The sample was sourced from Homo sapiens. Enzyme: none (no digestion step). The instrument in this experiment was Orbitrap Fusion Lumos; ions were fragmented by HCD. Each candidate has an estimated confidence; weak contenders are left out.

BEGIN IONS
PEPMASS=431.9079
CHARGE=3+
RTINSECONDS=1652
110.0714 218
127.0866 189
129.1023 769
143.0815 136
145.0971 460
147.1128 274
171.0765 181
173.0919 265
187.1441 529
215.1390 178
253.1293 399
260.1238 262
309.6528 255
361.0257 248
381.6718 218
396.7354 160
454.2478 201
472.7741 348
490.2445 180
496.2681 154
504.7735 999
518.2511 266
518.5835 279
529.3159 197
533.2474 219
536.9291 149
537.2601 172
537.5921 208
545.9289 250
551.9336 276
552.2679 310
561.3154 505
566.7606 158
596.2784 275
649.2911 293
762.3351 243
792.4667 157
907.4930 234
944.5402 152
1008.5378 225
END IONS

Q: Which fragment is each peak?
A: 504.7735 is y8 2+, 129.1023 is y1-H2O, 561.3154 is y9 2+, 145.0971 is a2, 472.7741 is y8-CH4SO 2+, 147.1128 is y1, 173.0919 is b2, 907.4930 is y7, 1008.5378 is y8, 454.2478 is y7 2+, 529.3159 is y9-CH4SO 2+, 396.7354 is y6 2+, 792.4667 is y6, 944.5402 is y8-CH4SO

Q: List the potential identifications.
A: ATITDKEM[+15.9949]LKK
Confidence: 99%

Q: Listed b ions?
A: b2.

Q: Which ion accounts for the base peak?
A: The peak at m/z 504.7735 is assigned to y8 2+, which represents the last 8 residues (TDKEMLKK), charge 2+.

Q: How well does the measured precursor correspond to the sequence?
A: Taking 431.9076 as the calculated m/z, the error equals +0.7 ppm.